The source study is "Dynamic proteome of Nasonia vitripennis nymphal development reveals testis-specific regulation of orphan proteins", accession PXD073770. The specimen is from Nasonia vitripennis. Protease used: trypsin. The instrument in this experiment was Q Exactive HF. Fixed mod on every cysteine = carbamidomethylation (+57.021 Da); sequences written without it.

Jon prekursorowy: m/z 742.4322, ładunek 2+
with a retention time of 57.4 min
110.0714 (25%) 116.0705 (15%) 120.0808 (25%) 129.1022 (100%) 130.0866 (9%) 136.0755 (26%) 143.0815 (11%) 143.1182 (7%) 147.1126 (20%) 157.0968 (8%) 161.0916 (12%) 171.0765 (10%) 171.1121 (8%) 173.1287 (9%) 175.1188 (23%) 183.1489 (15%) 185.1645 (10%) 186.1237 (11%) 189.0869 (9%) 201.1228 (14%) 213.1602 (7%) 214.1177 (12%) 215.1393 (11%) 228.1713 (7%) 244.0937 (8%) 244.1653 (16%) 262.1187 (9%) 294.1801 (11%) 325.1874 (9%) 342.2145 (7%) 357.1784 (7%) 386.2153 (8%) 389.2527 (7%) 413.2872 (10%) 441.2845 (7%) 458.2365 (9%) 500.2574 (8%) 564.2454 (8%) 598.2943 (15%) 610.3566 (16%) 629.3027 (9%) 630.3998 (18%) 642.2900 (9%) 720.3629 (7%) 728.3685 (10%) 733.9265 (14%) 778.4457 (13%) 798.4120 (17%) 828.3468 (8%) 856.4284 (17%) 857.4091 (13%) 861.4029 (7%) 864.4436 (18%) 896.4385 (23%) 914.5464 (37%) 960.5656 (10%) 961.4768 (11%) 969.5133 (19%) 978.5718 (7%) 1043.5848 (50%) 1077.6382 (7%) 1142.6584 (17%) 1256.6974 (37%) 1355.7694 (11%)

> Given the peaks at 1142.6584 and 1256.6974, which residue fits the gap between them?
The step is 114.0390; asparagine (N) has residue mass 114.0429 and matches it.

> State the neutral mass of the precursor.
A neutral mass of 1482.850 Da follows from (m/z − 1.00728) × 2.

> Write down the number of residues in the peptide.
Length: 14 residues.

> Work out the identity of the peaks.
y1+ +R	175.1188
y3+ +LT	389.2527
y6+ +AAV	630.3998
y9+ +GNI	914.5464
y10+ +E	1043.5848
y11+ +V	1142.6584
y12+ +N	1256.6974
y13+ +V	1355.7694
b2+ +KV	228.1713
b3+ +N	342.2145
b4+ +V	441.2845
b3-NH3+	325.1874
a4+	413.2872
precursor-NH3++	733.9265

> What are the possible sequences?
KVNVEGNIAAVLTR
How sure: confident, 99%

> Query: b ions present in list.
b2, b3 and b4.

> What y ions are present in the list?
y1, y3, y6, y9, y10, y11, y12 and y13.

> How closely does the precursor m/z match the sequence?
Calculated m/z: 742.4332; error: -1.3 ppm.

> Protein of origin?
Protein transport protein Sec31A (A0A7M7PZU5), residues 725 to 738; number of other genes with the same peptide: 4.